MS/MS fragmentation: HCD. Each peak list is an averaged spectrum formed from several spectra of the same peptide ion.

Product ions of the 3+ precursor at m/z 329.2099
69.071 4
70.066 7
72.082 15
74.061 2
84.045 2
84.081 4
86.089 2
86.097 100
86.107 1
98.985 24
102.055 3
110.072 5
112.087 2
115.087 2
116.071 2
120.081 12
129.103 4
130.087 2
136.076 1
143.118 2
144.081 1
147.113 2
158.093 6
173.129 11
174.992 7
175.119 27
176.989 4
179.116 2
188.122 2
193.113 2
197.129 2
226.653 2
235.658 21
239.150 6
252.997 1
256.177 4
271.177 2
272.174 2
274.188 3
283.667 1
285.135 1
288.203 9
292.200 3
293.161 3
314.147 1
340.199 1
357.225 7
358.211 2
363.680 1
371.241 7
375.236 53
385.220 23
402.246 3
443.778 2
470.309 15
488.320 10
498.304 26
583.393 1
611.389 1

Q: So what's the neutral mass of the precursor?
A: 984.608 Da [(m/z − 1.00728) × 3].

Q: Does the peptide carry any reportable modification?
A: The answer is no.

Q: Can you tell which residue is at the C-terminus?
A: R (arginine).

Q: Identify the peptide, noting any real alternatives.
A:
#1 VREILSLR, probability 0.99

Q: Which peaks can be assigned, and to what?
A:
72.082,Imm-V
84.045,Imm-E-H2O
86.097,Imm-L/I
102.055,Imm-E
112.087,Imm-R-NH3
120.081,b2-NH3++
158.093,y1-NH3
175.119,y1
179.116,y3-H2O++
188.122,y3++
193.113,b3++
235.658,y4-H2O++
239.150,b2-NH3
256.177,b2
271.177,y2-NH3
288.203,y2
292.200,y5-H2O++
357.225,a3
358.211,y3-NH3
375.236,y3
385.220,b3
443.778,y7++
470.309,y4-H2O
488.320,y4
498.304,b4
583.393,y5-H2O
611.389,b5